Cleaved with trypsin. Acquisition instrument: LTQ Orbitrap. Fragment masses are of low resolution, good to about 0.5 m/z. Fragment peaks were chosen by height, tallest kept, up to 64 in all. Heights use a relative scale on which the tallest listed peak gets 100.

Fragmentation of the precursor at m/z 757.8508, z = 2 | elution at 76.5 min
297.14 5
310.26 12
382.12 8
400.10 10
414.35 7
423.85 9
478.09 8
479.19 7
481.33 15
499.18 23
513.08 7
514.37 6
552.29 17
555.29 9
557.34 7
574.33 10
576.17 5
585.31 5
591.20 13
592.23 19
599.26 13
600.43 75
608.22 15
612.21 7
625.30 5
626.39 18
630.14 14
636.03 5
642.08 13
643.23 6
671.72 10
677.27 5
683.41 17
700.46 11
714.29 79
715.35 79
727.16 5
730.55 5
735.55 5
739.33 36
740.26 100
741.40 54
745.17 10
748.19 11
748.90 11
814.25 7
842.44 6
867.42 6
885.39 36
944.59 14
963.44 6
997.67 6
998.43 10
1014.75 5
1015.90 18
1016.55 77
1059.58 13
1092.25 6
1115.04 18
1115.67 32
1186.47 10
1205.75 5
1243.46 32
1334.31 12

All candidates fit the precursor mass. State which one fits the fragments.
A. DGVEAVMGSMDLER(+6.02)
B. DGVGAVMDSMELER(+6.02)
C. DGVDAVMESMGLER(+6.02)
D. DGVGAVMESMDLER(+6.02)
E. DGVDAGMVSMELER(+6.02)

Answer: B

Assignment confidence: near certain
Peak assignments: {"310.26": "y2", "382.12": "b5-H2O", "400.10": "b5", "481.33": "b6-H2O", "499.18": "b6", "552.29": "y4", "612.21": "b7-H2O", "630.14": "b7", "671.72": "y12^2+", "683.41": "y5", "700.46": "y13^2+", "727.16": "b8-H2O", "745.17": "b8", "748.90": "parent-H2O^2+", "814.25": "b9-H2O", "867.42": "y7-H2O", "885.39": "y7", "963.44": "b10", "998.43": "y8-H2O", "1016.55": "y8", "1092.25": "b11", "1115.67": "y9", "1186.47": "y10", "1243.46": "y11", "1334.31": "b13"}